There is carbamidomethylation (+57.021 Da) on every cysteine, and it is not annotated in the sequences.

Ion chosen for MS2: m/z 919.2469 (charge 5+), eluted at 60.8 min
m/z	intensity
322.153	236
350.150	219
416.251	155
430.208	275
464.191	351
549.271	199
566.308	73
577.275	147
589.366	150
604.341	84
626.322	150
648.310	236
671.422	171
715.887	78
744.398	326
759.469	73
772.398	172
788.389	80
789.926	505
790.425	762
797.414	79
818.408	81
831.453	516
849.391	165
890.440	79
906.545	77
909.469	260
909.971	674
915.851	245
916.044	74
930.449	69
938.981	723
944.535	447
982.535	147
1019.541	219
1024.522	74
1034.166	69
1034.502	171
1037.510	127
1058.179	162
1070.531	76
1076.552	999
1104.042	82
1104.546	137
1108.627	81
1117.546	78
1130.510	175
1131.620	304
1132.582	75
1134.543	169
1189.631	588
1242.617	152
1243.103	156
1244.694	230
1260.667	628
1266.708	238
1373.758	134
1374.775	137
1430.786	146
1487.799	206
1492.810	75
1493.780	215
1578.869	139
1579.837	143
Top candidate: KWDPYKQGFGNVATNTDGKNYCGLPGEYWLGNDKISQLTR as its M+1 isotope
ID confidence: doubtful, 35%
Competing matches: KWDPYKQGFGNVATNTDGKN(deam)YCGLPGEYWLGNDKISQLTR (doubtful, 20%); KWDPYKQGFGNVATN(deam)TDGKNYCGLPGEYWLGNDKISQLTR (doubtful, 15%); KWDPYKQGFGN(deam)VATNTDGKNYCGLPGEYWLGNDKISQLTR (doubtful, 10%)
Observed mass: 4591.198 Da (M+1 peak)
Fragment matches under the best match: b3 430.208, y10++ 566.308, y5 604.341, y16+++ 626.322, y12++ 715.887, b14-NH3++ 788.389, a6 790.425, y13++ 797.414, b6 818.408, y15++ 890.440, y16++ 938.981, y27+++ 1034.166, y27+++ isotope 1034.502, y19++ 1104.042, y19++ isotope 1104.546, y10 1131.620, y21++ 1242.617, y11 1244.694, y12 1430.786

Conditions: The sample originates from Homo sapiens. Recorded for this sample: material: urine; method: MStern blot, Q Exactive, 75 min gradient, DDA. Proteolysis was carried out with trypsin. These are HCD spectra.